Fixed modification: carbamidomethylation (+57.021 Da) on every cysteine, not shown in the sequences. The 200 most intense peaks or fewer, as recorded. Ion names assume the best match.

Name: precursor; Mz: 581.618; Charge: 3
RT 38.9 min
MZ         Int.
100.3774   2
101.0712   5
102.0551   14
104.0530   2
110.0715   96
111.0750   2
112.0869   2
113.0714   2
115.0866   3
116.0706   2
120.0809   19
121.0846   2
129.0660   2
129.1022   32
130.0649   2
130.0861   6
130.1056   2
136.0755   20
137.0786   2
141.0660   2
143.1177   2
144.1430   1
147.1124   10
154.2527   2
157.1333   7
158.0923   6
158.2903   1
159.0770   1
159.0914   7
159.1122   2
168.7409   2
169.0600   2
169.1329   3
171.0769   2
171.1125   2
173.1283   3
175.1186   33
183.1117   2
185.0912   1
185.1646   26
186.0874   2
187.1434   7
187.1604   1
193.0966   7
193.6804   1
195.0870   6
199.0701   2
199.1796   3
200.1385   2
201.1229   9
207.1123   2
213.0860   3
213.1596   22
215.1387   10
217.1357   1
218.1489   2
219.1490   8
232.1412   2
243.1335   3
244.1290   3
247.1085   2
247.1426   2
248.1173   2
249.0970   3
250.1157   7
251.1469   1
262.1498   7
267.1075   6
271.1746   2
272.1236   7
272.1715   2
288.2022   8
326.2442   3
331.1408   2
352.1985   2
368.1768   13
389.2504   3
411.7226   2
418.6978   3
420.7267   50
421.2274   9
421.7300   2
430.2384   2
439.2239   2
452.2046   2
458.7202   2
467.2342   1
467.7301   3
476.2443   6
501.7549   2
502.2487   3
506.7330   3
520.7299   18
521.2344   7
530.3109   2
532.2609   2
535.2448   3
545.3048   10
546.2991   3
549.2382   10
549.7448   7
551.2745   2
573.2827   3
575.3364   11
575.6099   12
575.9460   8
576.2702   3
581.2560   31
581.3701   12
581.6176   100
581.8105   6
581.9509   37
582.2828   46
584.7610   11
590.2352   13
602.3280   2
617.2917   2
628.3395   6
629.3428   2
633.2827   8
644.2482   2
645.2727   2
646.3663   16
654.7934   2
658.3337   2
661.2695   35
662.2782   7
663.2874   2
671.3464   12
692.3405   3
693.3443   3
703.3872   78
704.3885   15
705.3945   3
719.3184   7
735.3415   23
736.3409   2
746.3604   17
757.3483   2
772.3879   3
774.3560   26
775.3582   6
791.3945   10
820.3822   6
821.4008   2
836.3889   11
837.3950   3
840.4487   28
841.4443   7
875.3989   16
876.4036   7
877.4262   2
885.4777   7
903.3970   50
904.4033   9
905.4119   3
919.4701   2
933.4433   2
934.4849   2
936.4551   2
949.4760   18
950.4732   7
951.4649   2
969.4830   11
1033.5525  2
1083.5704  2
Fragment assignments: 101.0712 int. GA-CO, 102.0551 Imm-E, 110.0715 Imm-H, 111.0750 Imm-H 13C, 112.0869 Imm-R-NH3, 129.0660 int. GA, 158.0923 y1-NH3, 159.0914 Imm-W, 175.1186 y1, 187.1434 int. TL-CO, 195.0870 int. HG, 215.1387 int. TL, 243.1335 int. LE, 267.1075 b4^2, 271.1746 y2-NH3, 288.2022 y2, 331.1408 b6^2, 352.1985 y6^2, 389.2504 y3, 411.7226 y7-H2O^2, 420.7267 y7^2, 421.2274 y7^2 13C, 421.7300 y7^2 13C2, 452.2046 b8^2, 476.2443 y8-H2O^2, 520.7299 b9^2, 521.2344 b9^2 13C, 549.2382 b10^2, 549.7448 b10^2 13C, 575.6099 precursor-H2O^3, 575.9460 precursor-H2O^3 13C, 581.6176 precursor^3, 581.9509 precursor^3 13C, 582.2828 precursor^3 13C2, 584.7610 b11^2, 590.2352 b5, 644.2482 b6-NH3, 646.3663 y5, 661.2695 b6, 662.2782 b6 13C, 663.2874 b6 13C2, 703.3872 y6, 704.3885 y6 13C, 705.3945 y6 13C2, 719.3184 b13-H2O^2, 746.3604 a7, 774.3560 b7, 775.3582 b7 13C, 840.4487 y7, 875.3989 a8, 876.4036 a8 13C, 903.3970 b8, 904.4033 b8 13C, 905.4119 b8 13C2, 969.4830 y8
Assignment: RSECGALEHGAWTLR (confidence 0.99)
Mods: only the fixed ones | Formula: C73H115N25O23S | Intensity explained: 62% | Backbone bonds with an ion: 11 of 14 | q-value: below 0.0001

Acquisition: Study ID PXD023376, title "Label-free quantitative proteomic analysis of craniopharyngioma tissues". Origin (species): Homo sapiens. Frozen tumor tissue digested with trypsin; label-free nanoLC-MS/MS on Ultimate 3000 RSLC with EASY-Spray C18 50 cm column coupled to Q Exactive Plus, data-dependent top-15 HCD acquisition. Sample conditions: material: tumor tissue; clinical group: adamantinomatous craniopharyngioma. The proteins were cleaved with trypsin. The instrument in this experiment was Q Exactive Plus; ions were fragmented by HCD.